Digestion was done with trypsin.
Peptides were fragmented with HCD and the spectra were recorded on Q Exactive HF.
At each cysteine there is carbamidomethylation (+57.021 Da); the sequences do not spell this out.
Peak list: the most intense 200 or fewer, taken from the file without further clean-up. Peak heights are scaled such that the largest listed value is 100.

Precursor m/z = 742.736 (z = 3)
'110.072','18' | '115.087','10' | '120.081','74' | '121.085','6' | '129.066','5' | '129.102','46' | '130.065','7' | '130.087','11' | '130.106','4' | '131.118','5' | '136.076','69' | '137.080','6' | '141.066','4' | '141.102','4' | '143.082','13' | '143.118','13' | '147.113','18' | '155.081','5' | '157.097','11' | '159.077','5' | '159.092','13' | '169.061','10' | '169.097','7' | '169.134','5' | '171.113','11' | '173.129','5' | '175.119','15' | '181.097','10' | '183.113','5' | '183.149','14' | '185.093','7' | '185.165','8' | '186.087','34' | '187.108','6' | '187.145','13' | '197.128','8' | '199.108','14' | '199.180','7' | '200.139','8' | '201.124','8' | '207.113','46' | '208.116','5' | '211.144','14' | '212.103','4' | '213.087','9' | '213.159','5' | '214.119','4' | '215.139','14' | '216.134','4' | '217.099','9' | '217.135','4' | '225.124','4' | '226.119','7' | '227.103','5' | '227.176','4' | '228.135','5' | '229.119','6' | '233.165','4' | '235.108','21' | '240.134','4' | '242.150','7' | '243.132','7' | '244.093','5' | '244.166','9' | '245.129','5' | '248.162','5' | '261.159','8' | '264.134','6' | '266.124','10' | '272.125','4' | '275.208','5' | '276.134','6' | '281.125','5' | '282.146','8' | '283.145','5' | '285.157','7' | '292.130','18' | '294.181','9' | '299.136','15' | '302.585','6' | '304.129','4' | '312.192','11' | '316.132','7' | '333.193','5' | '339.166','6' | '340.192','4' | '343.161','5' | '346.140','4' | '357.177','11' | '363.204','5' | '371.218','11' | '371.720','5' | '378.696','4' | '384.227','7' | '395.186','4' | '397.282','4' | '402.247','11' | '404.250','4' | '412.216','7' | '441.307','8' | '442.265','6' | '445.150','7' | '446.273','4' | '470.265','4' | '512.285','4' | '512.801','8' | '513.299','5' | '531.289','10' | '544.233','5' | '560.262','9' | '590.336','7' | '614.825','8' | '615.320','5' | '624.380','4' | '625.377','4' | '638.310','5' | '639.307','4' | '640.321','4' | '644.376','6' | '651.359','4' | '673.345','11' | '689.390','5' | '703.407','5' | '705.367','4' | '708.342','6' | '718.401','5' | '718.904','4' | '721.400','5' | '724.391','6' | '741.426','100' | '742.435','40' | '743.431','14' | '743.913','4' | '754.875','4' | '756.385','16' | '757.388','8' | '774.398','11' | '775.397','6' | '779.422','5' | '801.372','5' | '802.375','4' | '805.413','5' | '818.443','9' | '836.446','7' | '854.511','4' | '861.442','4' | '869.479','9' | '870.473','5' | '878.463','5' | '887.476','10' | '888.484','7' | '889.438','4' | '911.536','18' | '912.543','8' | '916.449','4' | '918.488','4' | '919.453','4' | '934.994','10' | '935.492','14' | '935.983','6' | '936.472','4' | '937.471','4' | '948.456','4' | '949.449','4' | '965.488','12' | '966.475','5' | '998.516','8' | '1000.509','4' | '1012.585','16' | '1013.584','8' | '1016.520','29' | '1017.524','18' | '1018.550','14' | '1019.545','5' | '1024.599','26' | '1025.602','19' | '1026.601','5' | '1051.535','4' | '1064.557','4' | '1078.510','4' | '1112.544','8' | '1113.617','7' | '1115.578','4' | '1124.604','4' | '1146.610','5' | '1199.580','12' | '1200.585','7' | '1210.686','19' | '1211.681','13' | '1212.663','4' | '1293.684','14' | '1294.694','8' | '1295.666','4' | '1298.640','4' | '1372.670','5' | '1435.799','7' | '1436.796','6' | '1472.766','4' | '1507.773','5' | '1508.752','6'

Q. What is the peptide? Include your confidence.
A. HQFFLTLEPTTGIPLEVGAR
Confidence in the match: very high, 99%

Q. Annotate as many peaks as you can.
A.
| m/z | ion |
|---|---|
| 110.072 | Imm-H |
| 120.081 | Imm-F |
| 121.085 | Imm-F M+1 |
| 175.119 | y1 |
| 228.135 | internal VGA |
| 266.124 | b2 |
| 272.125 | b4-17^2 |
| 357.177 | internal PTTG |
| 371.218 | y7^2 |
| 371.720 | y7^2 M+1 |
| 378.696 | b6-18^2 |
| 395.186 | b3-18 |
| 402.247 | y4 |
| 470.265 | internal PTTGI |
| 531.289 | y5 |
| 560.262 | b4 |
| 644.376 | y6 |
| 673.345 | b5 |
| 718.401 | y14-17^2 |
| 718.904 | y14-17^2 M+1 |
| 724.391 | y7-17 |
| 756.385 | b6-18 |
| 757.388 | b6-18 M+1 |
| 774.398 | b6 |
| 775.397 | b6 M+1 |
| 854.511 | y8 |
| 869.479 | b7-18 |
| 887.476 | b7 |
| 888.484 | b7 M+1 |
| 911.536 | y9 |
| 912.543 | y9 M+1 |
| 998.516 | b8-18 |
| 1012.585 | y10 |
| 1013.584 | y10 M+1 |
| 1016.520 | b8 |
| 1017.524 | b8 M+1 |
| 1113.617 | y11 |
| 1210.686 | y12 |
| 1211.681 | y12 M+1 |
| 1298.640 | b11-17 |
| 1372.670 | b12 |
| 1435.799 | y14-17 |
| 1436.796 | y14-17 M+1 |